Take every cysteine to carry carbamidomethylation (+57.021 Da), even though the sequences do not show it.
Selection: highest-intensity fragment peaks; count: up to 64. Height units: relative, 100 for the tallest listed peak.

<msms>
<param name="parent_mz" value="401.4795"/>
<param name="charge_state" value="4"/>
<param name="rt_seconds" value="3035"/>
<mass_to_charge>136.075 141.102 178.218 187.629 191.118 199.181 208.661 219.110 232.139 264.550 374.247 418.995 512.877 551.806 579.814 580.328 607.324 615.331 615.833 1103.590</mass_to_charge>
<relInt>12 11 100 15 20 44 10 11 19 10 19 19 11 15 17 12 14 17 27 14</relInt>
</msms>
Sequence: GELK[GG]LADFGLARAK, 0.45 or GELKLADFGLARAK[GG], 0.10 or anything else, 0.45
Ions assigned for the leading candidate: {"374.25": "y(3)", "579.81": "b(10)++", "615.33": "b(11)++", "187.63": "y(3)++"}

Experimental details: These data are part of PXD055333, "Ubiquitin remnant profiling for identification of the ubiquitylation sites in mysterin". Source organism: Homo sapiens. Experimental condition: strain: HEK293T; material: cells; genotype: mysterin ATPase mutant (K2426A/K2775A) overexpression; extract: K-ε-GG ubiquitin remnant peptide enrichment. Digestion: trypsin. Instrument used: Orbitrap Fusion Lumos. Fragmentation used: HCD.